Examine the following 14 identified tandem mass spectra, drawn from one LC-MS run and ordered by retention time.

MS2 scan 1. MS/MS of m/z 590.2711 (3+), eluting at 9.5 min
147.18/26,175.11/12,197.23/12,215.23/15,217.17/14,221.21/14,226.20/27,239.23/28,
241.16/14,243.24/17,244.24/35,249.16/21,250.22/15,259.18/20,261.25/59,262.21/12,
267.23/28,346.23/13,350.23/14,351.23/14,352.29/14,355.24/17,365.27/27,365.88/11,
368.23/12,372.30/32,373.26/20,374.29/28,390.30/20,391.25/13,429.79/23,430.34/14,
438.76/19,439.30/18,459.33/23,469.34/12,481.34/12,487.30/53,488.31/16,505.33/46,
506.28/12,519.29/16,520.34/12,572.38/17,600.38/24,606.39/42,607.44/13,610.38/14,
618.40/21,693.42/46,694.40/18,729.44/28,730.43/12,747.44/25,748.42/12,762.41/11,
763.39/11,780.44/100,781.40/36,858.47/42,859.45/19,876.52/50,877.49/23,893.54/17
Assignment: EHTHIEEISSSEENK (99%)
Intensity explained: 68%
Residues whose order the peaks leave open: E1-H2
Assignments:
* 147.18 = y1
* 239.23 = a2
* 243.24 = y2-18
* 244.24 = y2-17 or b4-18^2
* 249.16 = b2-18
* 261.25 = y2
* 267.23 = b2
* 350.23 = b3-18
* 368.23 = b3
* 372.30 = y3-18
* 374.29 = b6^2
* 390.30 = y3
* 487.30 = b4-18
* 488.31 = b4-18 M+1
* 505.33 = b4
* 506.28 = b4 M+1
* 519.29 = y4
* 600.38 = b5-18
* 606.39 = y5
* 607.44 = y5 M+1
* 618.40 = b5
* 693.42 = y6
* 694.40 = y6 M+1
* 729.44 = b6-18
* 730.43 = b6-18 M+1
* 747.44 = b6
* 748.42 = b6 M+1
* 780.44 = y7
* 781.40 = y7 M+1
* 858.47 = b7-18
* 859.45 = b7-18 M+1
* 876.52 = b7
* 877.49 = b7 M+1
* 893.54 = y8

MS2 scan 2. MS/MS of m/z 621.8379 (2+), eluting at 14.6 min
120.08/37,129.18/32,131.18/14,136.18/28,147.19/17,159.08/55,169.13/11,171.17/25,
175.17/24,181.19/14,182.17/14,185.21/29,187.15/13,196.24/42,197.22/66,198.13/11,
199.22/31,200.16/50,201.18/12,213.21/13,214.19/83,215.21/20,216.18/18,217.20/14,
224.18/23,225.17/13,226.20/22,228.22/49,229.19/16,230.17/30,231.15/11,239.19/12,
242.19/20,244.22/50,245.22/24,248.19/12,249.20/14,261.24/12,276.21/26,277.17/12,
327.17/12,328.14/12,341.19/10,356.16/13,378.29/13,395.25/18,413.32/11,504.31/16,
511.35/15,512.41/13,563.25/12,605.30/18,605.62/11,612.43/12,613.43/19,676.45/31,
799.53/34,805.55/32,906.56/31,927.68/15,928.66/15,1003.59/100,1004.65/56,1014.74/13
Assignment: TGASGASVTGPLPK (90%)
Intensity explained: 17%
Residues whose order the peaks leave open: T1-G2, S4-V8, G10-L12
Assignments:
* 129.18 = y1-18
* 131.18 = a2
* 147.19 = y1
* 159.08 = b2
* 226.20 = y2-18
* 230.17 = b3
* 244.22 = y2
* 356.16 = b5-18
* 511.35 = y5
* 612.43 = y6

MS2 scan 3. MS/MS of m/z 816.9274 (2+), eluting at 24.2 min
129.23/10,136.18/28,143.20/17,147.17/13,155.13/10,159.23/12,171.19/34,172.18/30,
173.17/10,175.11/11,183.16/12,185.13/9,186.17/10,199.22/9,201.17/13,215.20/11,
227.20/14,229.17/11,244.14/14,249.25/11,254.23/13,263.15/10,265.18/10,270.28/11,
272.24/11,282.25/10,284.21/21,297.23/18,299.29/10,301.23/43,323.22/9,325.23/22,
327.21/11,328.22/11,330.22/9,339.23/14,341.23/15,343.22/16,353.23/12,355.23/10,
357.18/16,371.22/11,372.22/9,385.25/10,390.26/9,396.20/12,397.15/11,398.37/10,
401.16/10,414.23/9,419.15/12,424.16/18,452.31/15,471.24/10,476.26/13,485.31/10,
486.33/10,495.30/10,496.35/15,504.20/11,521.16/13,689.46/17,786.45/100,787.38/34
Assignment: AVVTAIYEPPQESTK (90%)
Intensity explained: 32%
Residues whose order the peaks leave open: A1-V2, A5-E8, P10-T14
Assignments:
* 129.23 = y1-18
* 136.18 = Imm-Y
* 143.20 = a2
* 147.17 = y1
* 171.19 = b2
* 270.28 = b3
* 343.22 = a4
* 353.23 = b4-18
* 371.22 = b4
* 414.23 = a5
* 689.46 = y6
* 786.45 = y7
* 787.38 = y7 M+1

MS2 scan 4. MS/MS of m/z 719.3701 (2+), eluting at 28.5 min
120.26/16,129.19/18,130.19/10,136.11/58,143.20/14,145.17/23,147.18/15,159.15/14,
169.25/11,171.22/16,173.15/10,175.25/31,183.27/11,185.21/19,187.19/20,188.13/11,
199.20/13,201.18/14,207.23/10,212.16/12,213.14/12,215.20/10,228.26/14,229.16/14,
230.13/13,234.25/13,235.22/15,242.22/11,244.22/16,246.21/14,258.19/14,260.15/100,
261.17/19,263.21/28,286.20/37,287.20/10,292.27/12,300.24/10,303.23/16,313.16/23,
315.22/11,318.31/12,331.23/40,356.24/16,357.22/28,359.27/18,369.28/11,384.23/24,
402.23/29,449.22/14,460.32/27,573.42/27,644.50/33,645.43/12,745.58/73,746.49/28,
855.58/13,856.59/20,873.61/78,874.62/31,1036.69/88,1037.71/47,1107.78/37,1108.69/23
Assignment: SGDAAYQTALTIAR (99%)
Intensity explained: 63%
Residues whose order the peaks leave open: S1-G2
Assignments:
* 136.11 = Imm-Y
* 145.17 = b2
* 175.25 = y1
* 228.26 = y2-18
* 242.22 = b3-18
* 246.21 = y2
* 260.15 = b3
* 303.23 = a4
* 313.16 = b4-18
* 331.23 = b4
* 359.27 = y3
* 384.23 = b5-18
* 402.23 = b5
* 460.32 = y4
* 573.42 = y5
* 644.50 = y6
* 645.43 = y6 M+1
* 745.58 = y7
* 746.49 = y7 M+1
* 855.58 = y8-18
* 856.59 = y8-17
* 873.61 = y8
* 874.62 = y8 M+1
* 1036.69 = y9
* 1037.71 = y9 M+1
* 1107.78 = y10
* 1108.69 = y10 M+1

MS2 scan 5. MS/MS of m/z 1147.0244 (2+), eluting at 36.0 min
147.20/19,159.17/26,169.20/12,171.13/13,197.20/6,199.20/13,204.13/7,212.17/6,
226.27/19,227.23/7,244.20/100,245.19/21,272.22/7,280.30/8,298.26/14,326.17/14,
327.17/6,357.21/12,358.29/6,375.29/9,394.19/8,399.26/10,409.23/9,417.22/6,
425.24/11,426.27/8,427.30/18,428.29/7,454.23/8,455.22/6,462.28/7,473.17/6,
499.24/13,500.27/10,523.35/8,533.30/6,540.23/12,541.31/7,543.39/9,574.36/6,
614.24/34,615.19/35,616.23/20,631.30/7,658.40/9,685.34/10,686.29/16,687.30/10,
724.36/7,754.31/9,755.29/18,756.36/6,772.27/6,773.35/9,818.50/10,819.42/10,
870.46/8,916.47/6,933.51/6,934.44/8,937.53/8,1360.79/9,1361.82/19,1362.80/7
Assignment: TPVEM(+15.99)GTSNPNNVDYDWLPK (98%)
Intensity explained: 42%
Residues whose order the peaks leave open: T1-P2, T7-S8, P10-Y15
Assignments:
* 147.20 = y1
* 159.17 = Imm-W
* 171.13 = a2
* 199.20 = b2
* 226.27 = y2-18
* 244.20 = y2
* 280.30 = b3-18
* 298.26 = b3
* 357.21 = y3
* 399.26 = a4
* 409.23 = b4-18
* 427.30 = b4
* 428.29 = b4 M+1
* 543.39 = y4
* 574.36 = b5
* 631.30 = b6
* 658.40 = y5
* 819.42 = b8
* 916.47 = b9-17
* 933.51 = b9
* 1360.79 = y11

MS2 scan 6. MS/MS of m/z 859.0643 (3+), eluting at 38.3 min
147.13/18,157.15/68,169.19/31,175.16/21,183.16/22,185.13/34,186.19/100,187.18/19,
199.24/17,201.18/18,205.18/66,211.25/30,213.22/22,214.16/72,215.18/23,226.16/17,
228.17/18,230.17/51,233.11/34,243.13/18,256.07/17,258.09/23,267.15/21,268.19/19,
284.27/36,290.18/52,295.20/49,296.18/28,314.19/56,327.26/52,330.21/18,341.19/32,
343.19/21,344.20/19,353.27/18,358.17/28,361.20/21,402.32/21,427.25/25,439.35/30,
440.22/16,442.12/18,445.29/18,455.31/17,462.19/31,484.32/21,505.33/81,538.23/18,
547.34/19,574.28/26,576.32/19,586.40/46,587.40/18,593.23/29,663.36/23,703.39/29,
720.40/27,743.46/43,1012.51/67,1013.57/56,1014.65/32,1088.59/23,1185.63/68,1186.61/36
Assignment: NAQPQDFSQFVQPPASIGSGGGDDR (90%)
Intensity explained: 28%
Residues whose order the peaks leave open: N1-A2, P4-Q12, P14-I17, G22-D23
Assignments:
* 157.15 = y1-18
* 175.16 = y1
* 186.19 = b2
* 290.18 = y2
* 314.19 = b3
* 462.19 = y4
* 576.32 = y6
* 593.23 = y13^2
* 663.36 = y7
* 703.39 = y8-17
* 720.40 = y8
* 1088.59 = y12
* 1185.63 = y13
* 1186.61 = y13 M+1

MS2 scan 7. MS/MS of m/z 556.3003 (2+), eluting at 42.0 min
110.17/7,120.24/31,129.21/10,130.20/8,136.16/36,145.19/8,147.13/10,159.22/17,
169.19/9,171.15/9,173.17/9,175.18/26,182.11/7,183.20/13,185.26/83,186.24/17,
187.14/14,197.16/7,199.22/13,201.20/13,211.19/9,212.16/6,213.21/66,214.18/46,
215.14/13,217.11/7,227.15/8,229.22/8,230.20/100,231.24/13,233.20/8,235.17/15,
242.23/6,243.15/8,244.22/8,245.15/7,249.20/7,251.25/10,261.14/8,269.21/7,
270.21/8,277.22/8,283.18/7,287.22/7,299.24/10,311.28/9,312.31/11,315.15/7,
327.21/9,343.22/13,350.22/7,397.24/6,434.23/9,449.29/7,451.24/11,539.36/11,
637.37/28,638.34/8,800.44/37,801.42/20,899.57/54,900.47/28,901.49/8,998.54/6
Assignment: LVVYWFER (99%)
Intensity explained: 46%
Residues whose order the peaks leave open: F6-E7
Assignments:
* 120.24 = Imm-F
* 136.16 = Imm-Y
* 159.22 = Imm-W
* 175.18 = y1
* 185.26 = a2
* 213.21 = b2
* 287.22 = y2-17
* 312.31 = b3
* 434.23 = y3-17
* 451.24 = y3
* 637.37 = y4
* 638.34 = y4 M+1
* 800.44 = y5
* 801.42 = y5 M+1
* 899.57 = y6
* 900.47 = y6 M+1
* 998.54 = y7

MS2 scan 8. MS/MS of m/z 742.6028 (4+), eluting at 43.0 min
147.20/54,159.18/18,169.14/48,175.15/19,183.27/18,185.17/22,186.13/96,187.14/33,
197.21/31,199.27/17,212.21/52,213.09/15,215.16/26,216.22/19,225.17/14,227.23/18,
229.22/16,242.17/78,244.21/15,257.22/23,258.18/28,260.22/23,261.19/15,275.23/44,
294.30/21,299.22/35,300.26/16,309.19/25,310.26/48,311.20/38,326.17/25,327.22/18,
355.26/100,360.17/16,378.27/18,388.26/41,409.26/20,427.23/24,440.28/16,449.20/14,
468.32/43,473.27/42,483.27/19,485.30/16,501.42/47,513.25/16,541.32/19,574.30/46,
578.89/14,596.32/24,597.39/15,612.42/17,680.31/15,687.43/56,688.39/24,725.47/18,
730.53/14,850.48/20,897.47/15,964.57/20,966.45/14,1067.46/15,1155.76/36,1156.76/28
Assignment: GQLQDALSHYHAAVEGDPNNYLTYYK (90%)
Intensity explained: 32%
Residues whose order the peaks leave open: G1-Q2, D5-E15, G16-N19
Assignments:
* 147.20 = y1
* 169.14 = b2-17
* 186.13 = b2
* 299.22 = b3
* 310.26 = y2
* 409.26 = b4-18
* 427.23 = b4
* 473.27 = y3
* 541.32 = b15^3
* 574.30 = y4
* 596.32 = b6-17
* 687.43 = y5
* 688.39 = y5 M+1
* 850.48 = y6
* 964.57 = y7

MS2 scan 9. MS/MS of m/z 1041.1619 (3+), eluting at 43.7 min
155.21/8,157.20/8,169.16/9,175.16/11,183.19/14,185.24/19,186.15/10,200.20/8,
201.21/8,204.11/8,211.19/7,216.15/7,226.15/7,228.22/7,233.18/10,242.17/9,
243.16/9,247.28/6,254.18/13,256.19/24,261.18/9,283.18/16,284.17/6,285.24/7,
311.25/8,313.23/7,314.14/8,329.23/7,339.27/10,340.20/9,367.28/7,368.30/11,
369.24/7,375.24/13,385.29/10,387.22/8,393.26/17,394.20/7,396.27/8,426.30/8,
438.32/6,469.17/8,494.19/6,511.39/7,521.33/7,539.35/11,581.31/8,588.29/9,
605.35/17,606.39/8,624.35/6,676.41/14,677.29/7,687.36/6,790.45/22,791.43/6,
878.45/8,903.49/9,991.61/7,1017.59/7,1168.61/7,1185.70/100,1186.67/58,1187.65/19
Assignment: ALAMSLEGAETSSSTADNTVPANINAPDFAR (90%)
Intensity explained: 49%
Residues whose order the peaks leave open: A1-L2, S5-S12, S13-V20, P21-A22, P27-D28, F29-A30
Assignments:
* 175.16 = y1
* 185.24 = b2
* 256.19 = b3
* 375.24 = y3-18
* 387.22 = b4
* 393.26 = y3
* 581.31 = b12^2
* 588.29 = y5-17
* 605.35 = y5
* 606.39 = y5 M+1
* 676.41 = y6
* 677.29 = y6 M+1
* 790.45 = y7
* 791.43 = y7 M+1
* 903.49 = y8
* 1017.59 = y9
* 1168.61 = y11-17
* 1185.70 = y11
* 1186.67 = y11 M+1

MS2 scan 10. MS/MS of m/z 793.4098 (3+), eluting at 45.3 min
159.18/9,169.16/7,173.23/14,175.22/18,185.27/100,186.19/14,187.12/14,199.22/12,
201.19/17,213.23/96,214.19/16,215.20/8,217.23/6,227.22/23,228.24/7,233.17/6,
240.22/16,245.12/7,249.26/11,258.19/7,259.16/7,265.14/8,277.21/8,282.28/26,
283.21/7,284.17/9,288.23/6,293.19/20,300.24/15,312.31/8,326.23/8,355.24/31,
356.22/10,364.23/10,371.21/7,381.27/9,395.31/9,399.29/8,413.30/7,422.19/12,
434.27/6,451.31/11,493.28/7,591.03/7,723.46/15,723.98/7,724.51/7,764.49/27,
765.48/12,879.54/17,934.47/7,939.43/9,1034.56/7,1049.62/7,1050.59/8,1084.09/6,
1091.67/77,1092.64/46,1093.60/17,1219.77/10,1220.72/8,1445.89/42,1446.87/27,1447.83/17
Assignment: VLVSLYEEPEKPDDALEYIR (98%)
Intensity explained: 52%
Residues whose order the peaks leave open: V1-L2, L5-E8, P9-E10, P12-D13, A15-E17
Assignments:
* 175.22 = y1
* 185.27 = a2
* 213.23 = b2
* 288.23 = y2
* 312.31 = b3
* 381.27 = b4-18
* 399.29 = b4
* 434.27 = y3-17
* 451.31 = y3
* 723.46 = y12^2
* 764.49 = y6
* 765.48 = y6 M+1
* 879.54 = y7
* 1091.67 = y9
* 1092.64 = y9 M+1
* 1219.77 = y10
* 1220.72 = y10 M+1
* 1445.89 = y12
* 1446.87 = y12 M+1

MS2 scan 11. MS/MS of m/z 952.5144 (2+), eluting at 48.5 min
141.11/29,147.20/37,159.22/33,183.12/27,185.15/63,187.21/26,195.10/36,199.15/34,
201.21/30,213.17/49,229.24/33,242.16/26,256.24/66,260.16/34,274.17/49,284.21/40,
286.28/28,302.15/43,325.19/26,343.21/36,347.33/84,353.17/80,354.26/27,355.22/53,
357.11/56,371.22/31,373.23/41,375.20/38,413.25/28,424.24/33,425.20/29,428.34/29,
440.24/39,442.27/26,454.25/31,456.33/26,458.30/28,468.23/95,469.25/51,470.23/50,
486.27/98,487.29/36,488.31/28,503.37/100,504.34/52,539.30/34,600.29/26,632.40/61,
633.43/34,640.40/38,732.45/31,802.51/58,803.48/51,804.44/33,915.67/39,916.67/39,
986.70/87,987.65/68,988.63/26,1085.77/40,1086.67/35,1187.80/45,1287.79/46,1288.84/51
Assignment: ETGTDLTTVAIAVEGVSLK (99%)
Intensity explained: 38%
Residues whose order the peaks leave open: E1-L6, A12-V13, G15-V16, S17-L18
Assignments:
* 147.20 = y1
* 213.17 = b2-18
* 242.16 = y2-18
* 260.16 = a3 or y2
* 347.33 = y3
* 371.22 = b4-18
* 428.34 = y4-18
* 458.30 = y9^2
* 486.27 = b5-18
* 487.29 = b5-18 M+1
* 503.37 = y5
* 600.29 = b6-17
* 632.40 = y6
* 633.43 = y6 M+1
* 802.51 = y8
* 915.67 = y9
* 986.70 = y10
* 987.65 = y10 M+1
* 1085.77 = y11
* 1086.67 = y11 M+1
* 1287.79 = y13

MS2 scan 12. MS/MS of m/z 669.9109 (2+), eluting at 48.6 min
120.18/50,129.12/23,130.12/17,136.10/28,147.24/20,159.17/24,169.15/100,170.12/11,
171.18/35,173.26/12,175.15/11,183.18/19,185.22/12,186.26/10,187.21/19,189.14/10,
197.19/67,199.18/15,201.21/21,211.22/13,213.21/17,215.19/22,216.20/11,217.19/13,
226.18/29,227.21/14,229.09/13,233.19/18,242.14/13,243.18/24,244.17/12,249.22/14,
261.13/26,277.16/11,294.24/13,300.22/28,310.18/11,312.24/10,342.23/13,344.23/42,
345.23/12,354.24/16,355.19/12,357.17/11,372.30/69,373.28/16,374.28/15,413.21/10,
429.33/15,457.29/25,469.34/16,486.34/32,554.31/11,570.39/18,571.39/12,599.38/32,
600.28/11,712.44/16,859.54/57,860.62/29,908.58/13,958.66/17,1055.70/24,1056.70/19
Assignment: LGIPVFIINPQK (99%)
Intensity explained: 35%
Residues whose order the peaks leave open: L1-G2, P10-Q11
Assignments:
* 120.18 = Imm-F
* 129.12 = y1-18
* 147.24 = y1
* 171.18 = b2
* 354.24 = y3-18
* 372.30 = y3
* 373.28 = y3 M+1
* 469.34 = y4-17
* 486.34 = y4
* 599.38 = y5
* 600.28 = y5 M+1
* 712.44 = y6
* 859.54 = y7
* 860.62 = y7 M+1
* 958.66 = y8
* 1055.70 = y9
* 1056.70 = y9 M+1

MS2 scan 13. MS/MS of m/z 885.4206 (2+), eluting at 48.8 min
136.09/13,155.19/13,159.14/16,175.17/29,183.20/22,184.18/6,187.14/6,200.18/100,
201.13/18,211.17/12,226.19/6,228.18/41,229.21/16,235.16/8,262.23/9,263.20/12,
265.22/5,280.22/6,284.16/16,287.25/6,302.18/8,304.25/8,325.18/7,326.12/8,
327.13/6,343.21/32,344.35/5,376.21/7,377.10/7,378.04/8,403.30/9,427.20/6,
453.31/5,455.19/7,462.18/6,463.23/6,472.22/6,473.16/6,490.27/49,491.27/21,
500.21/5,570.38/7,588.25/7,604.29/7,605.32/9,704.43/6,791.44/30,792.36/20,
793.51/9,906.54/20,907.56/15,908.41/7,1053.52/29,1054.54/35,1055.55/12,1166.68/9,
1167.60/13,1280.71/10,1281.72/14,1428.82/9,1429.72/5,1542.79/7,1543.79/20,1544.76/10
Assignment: NIDFNLFDSVDSVER (99%)
Intensity explained: 50%
Residues whose order the peaks leave open: N1-I2, F4-N5, D11-S12
Assignments:
* 175.17 = y1
* 200.18 = a2
* 211.17 = b2-17
* 228.18 = b2
* 287.25 = y2-17
* 304.25 = y2
* 325.18 = b3-18
* 326.12 = b3-17
* 343.21 = b3
* 403.30 = y3
* 462.18 = a4
* 472.22 = b4-18
* 490.27 = y4 or b4
* 588.25 = y5-17
* 604.29 = b5
* 605.32 = y5
* 704.43 = y6
* 791.44 = y7
* 906.54 = y8
* 1053.52 = y9
* 1166.68 = y10
* 1280.71 = y11 or b11
* 1542.79 = y13

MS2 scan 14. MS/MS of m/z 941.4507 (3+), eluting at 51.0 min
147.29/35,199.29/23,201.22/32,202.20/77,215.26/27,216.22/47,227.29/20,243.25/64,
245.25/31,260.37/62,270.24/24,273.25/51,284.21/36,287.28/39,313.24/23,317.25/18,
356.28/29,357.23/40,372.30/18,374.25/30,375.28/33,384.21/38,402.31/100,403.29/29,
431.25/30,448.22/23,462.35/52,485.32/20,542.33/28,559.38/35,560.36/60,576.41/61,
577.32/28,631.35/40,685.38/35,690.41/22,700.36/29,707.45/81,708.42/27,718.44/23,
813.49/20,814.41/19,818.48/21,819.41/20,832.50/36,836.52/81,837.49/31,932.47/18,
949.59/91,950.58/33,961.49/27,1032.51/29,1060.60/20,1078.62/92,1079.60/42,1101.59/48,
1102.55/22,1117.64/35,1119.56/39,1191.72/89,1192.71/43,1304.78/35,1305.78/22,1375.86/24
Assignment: SGGAEPDAFEASISQALLELEMNSDLK (99%)
Intensity explained: 62%
Residues whose order the peaks leave open: S1-G3, P6-A8, I13-Q15
Assignments:
* 147.29 = y1
* 202.20 = b3
* 260.37 = y2
* 273.25 = b4
* 375.28 = y3
* 402.31 = b5
* 403.29 = b5 M+1
* 462.35 = y4
* 576.41 = y5
* 577.32 = y5 M+1
* 685.38 = b8
* 690.41 = y6-17
* 707.45 = y6
* 708.42 = y6 M+1
* 818.48 = y7-18
* 832.50 = b9
* 836.52 = y7
* 837.49 = y7 M+1
* 932.47 = y8-17
* 949.59 = y8
* 950.58 = y8 M+1
* 961.49 = b10
* 1032.51 = b11
* 1060.60 = y9-18 or y19-18^2
* 1078.62 = y9
* 1079.60 = y9 M+1
* 1101.59 = b12-18
* 1102.55 = b12-18 M+1
* 1119.56 = b12
* 1191.72 = y10
* 1192.71 = y10 M+1
* 1304.78 = y11
* 1305.78 = y11 M+1
* 1375.86 = y12

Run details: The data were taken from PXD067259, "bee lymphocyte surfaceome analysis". Species of origin: Apis mellifera. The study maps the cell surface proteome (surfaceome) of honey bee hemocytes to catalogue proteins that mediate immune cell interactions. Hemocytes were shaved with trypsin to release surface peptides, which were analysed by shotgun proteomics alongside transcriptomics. Hemolymph hemocytes pelleted, washed with EDTA-DPBS or EDTA-ABC, cell-surface shaving with trypsin 1 h at 37°C, supernatant further digested 16 h, Omix tip cleanup; nano LC (uPAC column) on Orbitrap Exploris 240, 60 min DDA shotgun. Recorded for this sample: material: hemocytes; extract: cell-surface tryptic shaving peptides. Proteolysis: trypsin. MS instrument: Orbitrap Exploris 240 | fragmentation: HCD. Fragment m/z values are accurate only to about 0.5.